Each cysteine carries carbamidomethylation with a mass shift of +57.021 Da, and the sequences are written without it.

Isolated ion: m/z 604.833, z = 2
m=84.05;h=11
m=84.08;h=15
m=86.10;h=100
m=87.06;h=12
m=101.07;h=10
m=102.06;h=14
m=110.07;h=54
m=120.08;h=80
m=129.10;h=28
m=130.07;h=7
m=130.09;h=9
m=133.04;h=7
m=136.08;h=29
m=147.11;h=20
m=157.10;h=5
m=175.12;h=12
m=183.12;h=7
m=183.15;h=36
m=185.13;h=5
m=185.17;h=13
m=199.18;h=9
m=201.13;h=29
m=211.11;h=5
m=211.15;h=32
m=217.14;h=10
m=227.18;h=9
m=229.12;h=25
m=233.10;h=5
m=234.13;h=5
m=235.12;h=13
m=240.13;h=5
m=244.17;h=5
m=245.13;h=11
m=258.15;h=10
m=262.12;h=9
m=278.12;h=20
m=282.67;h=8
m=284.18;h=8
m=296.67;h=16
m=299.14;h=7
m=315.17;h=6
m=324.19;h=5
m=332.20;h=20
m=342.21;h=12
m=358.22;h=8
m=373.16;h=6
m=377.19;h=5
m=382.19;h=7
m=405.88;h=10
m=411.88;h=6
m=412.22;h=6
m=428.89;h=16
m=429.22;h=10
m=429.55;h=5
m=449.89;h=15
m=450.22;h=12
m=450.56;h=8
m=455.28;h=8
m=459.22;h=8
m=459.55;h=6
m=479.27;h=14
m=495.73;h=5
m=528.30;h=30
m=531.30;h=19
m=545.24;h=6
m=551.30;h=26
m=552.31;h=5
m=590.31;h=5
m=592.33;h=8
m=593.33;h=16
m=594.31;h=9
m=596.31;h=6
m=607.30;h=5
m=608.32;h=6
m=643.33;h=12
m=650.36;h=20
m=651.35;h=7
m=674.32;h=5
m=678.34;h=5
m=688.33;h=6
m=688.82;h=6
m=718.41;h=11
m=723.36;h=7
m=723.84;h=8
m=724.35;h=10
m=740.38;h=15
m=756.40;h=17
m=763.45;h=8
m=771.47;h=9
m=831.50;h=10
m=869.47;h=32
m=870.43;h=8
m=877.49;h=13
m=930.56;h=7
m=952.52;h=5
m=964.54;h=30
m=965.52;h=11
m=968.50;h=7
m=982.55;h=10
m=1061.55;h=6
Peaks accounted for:
ion	m/z
y1 +R	175.12
y5	551.30
y6 +V	650.36
y7 +L	763.45
y8 +N	877.49
y9 +S	964.54
y10 +P	1061.55
y10^2+	531.30
b2 +FP	245.13
b9-H2O	869.47
b9-NH3	870.43
a2	217.14
precursor-NH3^2+	596.31
int(VSA-H2O)	240.13
int(VSA)	258.15
int(PSN)	299.14
int(SNL)	315.17
int(PSNL)	412.22
Imm-L/I	86.10
Imm-N	87.06
Imm-F	120.08
Peptide: FPSNLVSAAFR
Confidence in the match: very likely, 90%
Runners-up: none in contention
Molecular formula: C56H85N15O15; Backbone bonds with an ion: 7 of 10; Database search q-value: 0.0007; Protein: Neutral amino acid transporter B(0) (SLC1A5, Q15758); Location: 192-202; Observed mass: 1207.651 Da; Residues whose order the peaks leave open: S7-F10

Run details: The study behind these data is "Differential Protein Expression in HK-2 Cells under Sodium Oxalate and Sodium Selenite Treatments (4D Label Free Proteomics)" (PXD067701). This one is from Homo sapiens. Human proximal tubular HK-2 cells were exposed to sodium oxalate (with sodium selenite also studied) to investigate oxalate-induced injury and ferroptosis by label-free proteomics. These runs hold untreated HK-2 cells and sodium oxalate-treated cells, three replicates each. The sample: strain: HK-2; material: cells. Protease: trypsin. Spectra were acquired by HCD fragmentation; the instrument was Q Exactive.